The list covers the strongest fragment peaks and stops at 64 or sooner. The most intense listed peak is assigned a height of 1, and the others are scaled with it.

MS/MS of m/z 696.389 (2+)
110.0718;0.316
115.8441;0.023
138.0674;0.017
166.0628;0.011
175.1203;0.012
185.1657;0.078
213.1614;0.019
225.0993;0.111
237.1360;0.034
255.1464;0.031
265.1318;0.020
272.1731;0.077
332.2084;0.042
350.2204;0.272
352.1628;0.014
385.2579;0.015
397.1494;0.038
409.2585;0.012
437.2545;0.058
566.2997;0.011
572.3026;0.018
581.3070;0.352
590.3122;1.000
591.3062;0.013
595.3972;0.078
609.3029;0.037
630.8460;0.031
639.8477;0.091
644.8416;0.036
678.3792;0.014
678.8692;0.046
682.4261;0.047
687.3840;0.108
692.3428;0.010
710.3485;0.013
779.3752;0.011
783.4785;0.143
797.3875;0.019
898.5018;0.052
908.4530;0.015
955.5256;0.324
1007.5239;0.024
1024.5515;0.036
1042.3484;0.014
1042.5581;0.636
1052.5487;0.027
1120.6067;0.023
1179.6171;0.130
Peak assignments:
- 110.0718: Imm-H
- 175.1203: y1
- 185.1657: a2
- 213.1614: b2
- 225.0993: internal HS
- 237.1360: internal VH
- 255.1464: y2-NH3
- 272.1731: y2
- 332.2084: b3-H2O
- 350.2204: b3
- 385.2579: y3
- 397.1494: internal HSGD
- 409.2585: a4
- 437.2545: b4
- 581.3070: y11-H2O²⁺
- 590.3122: y11²⁺
- 595.3972: y5
- 609.3029: b6
- 630.8460: y12-H2O²⁺
- 639.8477: y12²⁺
- 682.4261: y6
- 687.3840: prec-H2O²⁺
- 692.3428: b7-H2O
- 710.3485: b7
- 779.3752: b8-H2O
- 783.4785: y7
- 797.3875: b8
- 898.5018: y8
- 955.5256: y9
- 1007.5239: b10
- 1024.5515: y10-H2O
- 1042.5581: y10
- 1120.6067: b11
- 1179.6171: y11
Best hit: LVHSGDTSPLLPR [99%]
Mods: none; Share of listed intensity explained: 94%; Bond coverage: 11 of 12; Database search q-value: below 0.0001; Protein match: Ferredoxin hydrogenase (DEACI_0833, A0A8S0WWC6); Residues: 142-154; Measured neutral mass: 1390.763 Da; Residues whose order the peaks leave open: P9-L10

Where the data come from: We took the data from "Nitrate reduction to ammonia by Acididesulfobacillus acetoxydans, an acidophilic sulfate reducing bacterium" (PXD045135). The sample is from Acididesulfobacillus acetoxydans. Sample details: strain: DSM 29876; material: cells; medium: anoxic basal medium with glycerol and yeast extract; time: mid-exponential phase; treatment: sulfate as electron acceptor (20 mM sulfate). The sample was digested using trypsin. Acquired on Orbitrap Exploris 480 with HCD.